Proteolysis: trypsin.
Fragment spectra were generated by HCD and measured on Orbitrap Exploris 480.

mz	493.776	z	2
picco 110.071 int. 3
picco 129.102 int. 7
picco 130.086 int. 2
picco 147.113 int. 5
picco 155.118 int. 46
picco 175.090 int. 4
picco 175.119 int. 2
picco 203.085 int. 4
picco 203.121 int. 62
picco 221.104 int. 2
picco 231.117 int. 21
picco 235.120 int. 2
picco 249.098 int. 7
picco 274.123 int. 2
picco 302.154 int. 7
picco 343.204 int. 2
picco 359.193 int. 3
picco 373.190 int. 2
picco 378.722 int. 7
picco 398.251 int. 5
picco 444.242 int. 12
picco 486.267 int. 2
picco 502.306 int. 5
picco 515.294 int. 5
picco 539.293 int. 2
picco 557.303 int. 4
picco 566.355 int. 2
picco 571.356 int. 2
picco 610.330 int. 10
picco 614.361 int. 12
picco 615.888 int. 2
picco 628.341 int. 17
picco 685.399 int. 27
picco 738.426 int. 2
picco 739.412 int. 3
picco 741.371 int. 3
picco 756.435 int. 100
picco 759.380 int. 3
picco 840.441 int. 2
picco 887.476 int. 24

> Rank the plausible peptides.
1) VMAAVRPDK | 99%

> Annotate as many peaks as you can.
129.10: y1-H2O+
130.09: y1-NH3+
147.11: y1+
175.09: MA-CO internal
203.09: MA internal
203.12: a2+
231.12: b2+
274.12: MAA internal
302.15: b3+
343.20: y6++
359.19: y3+
373.19: b4+
378.72: y7++
398.25: AAVR internal
444.24: y8++
515.29: y4+
614.36: y5+
685.40: y6+
738.43: y7-H2O+
739.41: y7-NH3+
756.44: y7+
840.44: b8+
887.48: y8+

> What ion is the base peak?
Ion y7+ is the peak at m/z 756.435: the last 7 residues (AAVRPDK), charge 1+.